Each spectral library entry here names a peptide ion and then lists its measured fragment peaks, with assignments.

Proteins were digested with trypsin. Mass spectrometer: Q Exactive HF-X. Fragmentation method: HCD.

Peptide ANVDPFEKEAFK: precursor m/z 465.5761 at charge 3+
102.057 95 E immonium
104.055 143
115.088 52
120.083 696 F immonium
129.104 652 y1-H2O
130.088 162 y1-NH3
136.078 309
141.068 173
147.115 282 y1
158.094 49 a2
169.063 168 b2-NH3
169.099 73
169.136 207
175.122 57
186.090 285 b2
186.126 116
187.110 54
196.147 49
197.131 64
199.110 51
201.126 51
212.105 73
217.138 240 int(PF-CO)
224.143 65
226.122 65
227.105 64
240.137 338 int(EK-H2O)
244.132 66
245.133 89 int(PF)
249.163 144
258.148 50 int(EK)
275.212 117
294.185 57 y2
306.164 108
311.176 52
342.134 102
386.245 58
404.257 49
408.258 95
408.755 55
489.269 60 y8-H2O++
494.265 55 y4
498.270 999 y8++
515.289 52
520.246 64
533.301 108
546.774 93 y9-H2O++
547.272 99 y9-NH3++
555.784 149 y9++
604.338 162
605.330 117
622.366 65 y5
651.372 55
652.368 167
653.828 80 y11-NH3++
676.359 64
751.410 198 y6
832.436 49
849.426 65
861.372 51
866.437 77
867.438 83
898.478 133 y7
995.528 159 y8
Reliability: 99%

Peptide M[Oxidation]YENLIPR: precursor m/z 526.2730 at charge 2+
102.057 116 E immonium
120.083 171
129.104 337
130.088 97
131.083 109
136.078 257 Y immonium
141.068 129
147.115 193
159.079 104
171.152 248
175.121 161 y1
185.167 287
187.147 104
197.131 61
199.147 111
201.127 62
213.163 109
215.142 94
219.116 131
225.102 75
229.120 62
233.132 999
249.163 78
255.148 67 y2-NH3
258.147 80
261.127 541
270.112 124
272.176 435 y2
276.158 77
277.158 79
283.115 315 a2
288.123 62
288.206 109
294.185 138
311.110 116 b2
356.730 93
373.192 63
385.264 125 y3
389.244 92
402.240 193
440.155 76 b3
457.746 88
485.763 67
494.273 215 prec-CH4SO++
498.347 75 y4
519.299 523
552.311 152
612.391 278 y5
645.368 93
659.361 65
665.395 190
677.371 304
710.335 104
712.452 89
741.436 338 y6
764.463 131
774.408 235
790.456 464
836.445 64
839.383 347
893.510 100
904.504 84 y7
914.485 191
953.521 220
Reliability: 99%